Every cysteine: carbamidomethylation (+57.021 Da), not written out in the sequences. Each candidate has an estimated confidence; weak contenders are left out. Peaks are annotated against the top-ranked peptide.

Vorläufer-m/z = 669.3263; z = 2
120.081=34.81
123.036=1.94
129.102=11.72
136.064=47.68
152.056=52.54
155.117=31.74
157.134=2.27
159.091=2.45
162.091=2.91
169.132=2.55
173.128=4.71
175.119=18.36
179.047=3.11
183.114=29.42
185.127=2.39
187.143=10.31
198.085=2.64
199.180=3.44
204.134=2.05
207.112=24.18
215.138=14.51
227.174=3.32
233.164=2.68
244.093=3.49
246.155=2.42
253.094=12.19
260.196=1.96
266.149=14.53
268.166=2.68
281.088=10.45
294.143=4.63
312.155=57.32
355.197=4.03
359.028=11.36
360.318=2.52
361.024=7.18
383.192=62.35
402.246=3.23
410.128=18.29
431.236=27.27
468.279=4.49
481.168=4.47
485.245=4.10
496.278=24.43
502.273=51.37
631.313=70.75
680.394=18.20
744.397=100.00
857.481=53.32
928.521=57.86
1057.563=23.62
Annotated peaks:
y1+ +R 175.119
y2+ +A 246.155
y4+ +GQ 431.236
y5+ +A 502.273
y6+ +E 631.313
y7+ +L 744.397
y8+ +L 857.481
y9+ +A 928.521
y10+ +E 1057.563
b2+ +S[+79.9663]I 281.088
b3+ +E 410.128
b4+ +A 481.168
y5-NH3+ 485.245
b2-H3PO4+ 183.114
b3-H3PO4+ 312.155
b4-H3PO4+ 383.192
b5-H3PO4+ 496.278
a2+ 253.094
AL-CO internal 157.134
AL internal 185.127
LL-CO internal 199.180
LL internal 227.174
Call: S[+79.9663]IEALLEAGQAR
Reliability: 99%
PTMs: phosphorylation on S1
Elemental formula: C53H93N16O22P
Theoretical neutral mass: 1336.6388 Da
Precursor mass error: -0.6 ppm
Intensity explained: 66%
Backbone bonds with an ion: 9 of 11
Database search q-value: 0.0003
From protein: Ribosome-binding protein 1 (RRBP1, Q9P2E9)
Residues: 959-970
Taxon: Homo sapiens

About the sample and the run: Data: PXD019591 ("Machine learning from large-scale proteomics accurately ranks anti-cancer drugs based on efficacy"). The material is from Homo sapiens. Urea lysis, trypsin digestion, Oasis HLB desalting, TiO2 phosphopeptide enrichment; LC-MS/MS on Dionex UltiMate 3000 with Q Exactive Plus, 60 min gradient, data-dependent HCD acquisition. Recorded for this sample: material: cancer cell line. Protease for the digest: trypsin. Analysis was carried out on Q Exactive Plus.